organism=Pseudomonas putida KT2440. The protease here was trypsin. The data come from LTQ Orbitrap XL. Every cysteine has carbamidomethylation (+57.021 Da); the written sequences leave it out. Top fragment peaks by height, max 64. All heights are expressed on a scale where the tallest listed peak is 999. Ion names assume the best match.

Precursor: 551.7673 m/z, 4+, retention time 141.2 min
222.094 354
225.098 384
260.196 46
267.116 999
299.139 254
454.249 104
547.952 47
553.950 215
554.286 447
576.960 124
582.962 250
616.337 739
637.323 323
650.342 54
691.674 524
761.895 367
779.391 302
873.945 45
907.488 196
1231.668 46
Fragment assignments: {"650.342": "y5", "779.391": "y6 +E", "907.488": "y7 +K", "454.249": "y7(2+)", "1231.668": "y11", "616.337": "y11(2+)", "761.895": "y14(2+) +SGF", "553.950": "y15(3+) +H", "873.945": "y16(2+) +S", "582.962": "y16(3+)", "637.323": "y17(3+) +Y", "691.674": "y18(3+) +Y", "267.116": "a2", "225.098": "internal SH"}
Sequence: MYYSHSGFPGGIKEINFEK
Confidence: almost certain, 99%
PTMs: none
Neutral mass: 2203.040 Da
Residues the ladder does not order: S6-F8, P9-I12, I15-K19